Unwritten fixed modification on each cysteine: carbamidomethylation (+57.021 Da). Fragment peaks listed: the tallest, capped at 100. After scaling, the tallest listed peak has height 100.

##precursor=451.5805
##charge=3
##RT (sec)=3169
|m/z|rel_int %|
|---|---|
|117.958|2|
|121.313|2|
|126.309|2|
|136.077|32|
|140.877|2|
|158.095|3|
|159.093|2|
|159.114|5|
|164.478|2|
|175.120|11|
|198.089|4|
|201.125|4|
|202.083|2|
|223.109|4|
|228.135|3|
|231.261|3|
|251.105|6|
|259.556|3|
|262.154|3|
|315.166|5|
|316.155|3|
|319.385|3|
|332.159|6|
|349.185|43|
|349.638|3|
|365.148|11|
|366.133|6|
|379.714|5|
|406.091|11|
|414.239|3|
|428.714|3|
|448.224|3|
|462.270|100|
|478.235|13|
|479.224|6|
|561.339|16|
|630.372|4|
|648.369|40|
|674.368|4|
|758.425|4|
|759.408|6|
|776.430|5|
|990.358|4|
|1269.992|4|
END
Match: YSNLVQSVLSSR
Confidence in the match: 0.99
Modifications: none | Mass error: +7.4 ppm | Explained intensity: 80% | Taxon: Homo sapiens | Measured neutral mass: 1351.720 Da | Order not shown by the fragments: Y1-S2
Fragment ions:
* 462.270 = y4
* 349.185 = y3
* 648.369 = y6
* 136.077 = Y immonium
* 561.339 = y5
* 478.235 = b4
* 365.148 = b3
* 175.120 = y1
* 759.408 = y7-NH3
* 332.159 = y3-NH3
* 251.105 = b2
* 315.166 = int. SNL
* 776.430 = y7
* 379.714 = y7-H2O++
* 201.125 = int. LS
* 758.425 = y7-H2O
* 223.109 = a2
* 228.135 = int. NL
* 414.239 = int. SNLV
* 262.154 = y2
* 158.095 = y1-NH3
* 202.083 = int. SN

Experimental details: The biological source of the sample is Homo sapiens. The digest was prepared with trypsin. Fragmentation | HCD.